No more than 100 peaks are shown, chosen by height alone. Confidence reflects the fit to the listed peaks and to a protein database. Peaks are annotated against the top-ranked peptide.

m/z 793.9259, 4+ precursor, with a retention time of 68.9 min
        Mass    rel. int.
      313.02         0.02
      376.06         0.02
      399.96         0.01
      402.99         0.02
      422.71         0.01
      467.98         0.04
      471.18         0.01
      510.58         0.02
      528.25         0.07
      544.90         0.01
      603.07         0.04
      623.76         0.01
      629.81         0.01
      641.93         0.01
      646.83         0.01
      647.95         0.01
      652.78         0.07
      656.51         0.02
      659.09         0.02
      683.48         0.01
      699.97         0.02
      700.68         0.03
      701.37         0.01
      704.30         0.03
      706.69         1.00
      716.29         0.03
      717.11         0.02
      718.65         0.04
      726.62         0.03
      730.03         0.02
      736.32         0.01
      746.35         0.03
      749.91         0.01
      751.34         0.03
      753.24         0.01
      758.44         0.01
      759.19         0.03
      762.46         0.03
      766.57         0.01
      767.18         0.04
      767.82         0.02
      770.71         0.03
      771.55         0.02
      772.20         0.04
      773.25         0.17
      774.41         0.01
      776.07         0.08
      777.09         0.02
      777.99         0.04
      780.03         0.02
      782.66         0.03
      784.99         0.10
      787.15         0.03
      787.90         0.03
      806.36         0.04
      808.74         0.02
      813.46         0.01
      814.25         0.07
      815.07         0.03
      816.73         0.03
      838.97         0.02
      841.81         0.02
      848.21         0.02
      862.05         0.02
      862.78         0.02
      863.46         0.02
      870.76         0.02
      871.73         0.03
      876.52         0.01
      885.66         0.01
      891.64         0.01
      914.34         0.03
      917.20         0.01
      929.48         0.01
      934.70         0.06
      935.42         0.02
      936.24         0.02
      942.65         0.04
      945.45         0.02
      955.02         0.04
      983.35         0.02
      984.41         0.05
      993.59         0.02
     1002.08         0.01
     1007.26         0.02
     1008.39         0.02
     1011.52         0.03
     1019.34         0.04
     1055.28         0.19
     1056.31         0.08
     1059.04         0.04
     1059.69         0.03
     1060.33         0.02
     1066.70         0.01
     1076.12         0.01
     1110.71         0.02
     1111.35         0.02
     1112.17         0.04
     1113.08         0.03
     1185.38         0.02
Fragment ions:
y(6)	772.20
y(9)	1055.28
y(10) 2+	706.69
y(12) 2+	814.25
y(15) 2+	984.41
b(8)	1019.34
b(12) 2+	773.25
b(13) 2+	816.73
y(9) iso1	1056.31
Plausible peptides: {"(+229.16)-AVM(+15.99)EQSGAWVQLSQK(+229.16)PEGINLQER": "99%"}
Modifications: a TMT 6/10/11-plex tag on the N-terminus, oxidation on M3 and a TMT 6/10/11-plex tag on K15 | Theoretical neutral mass: 3171.6752 Da | Bond coverage: 7 of 23 | Organism: Mus musculus | Neutral mass: 3171.674 Da | Stretches of unproven order: A1-A8, V10-L12, P16-G18, I19-R24

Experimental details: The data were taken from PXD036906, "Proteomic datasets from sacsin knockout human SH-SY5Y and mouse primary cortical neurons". The origin of the sample is Mus musculus. Enzyme: trypsin. The data were collected using CID fragmentation. Fragment masses are of low resolution, good to about 0.5 m/z.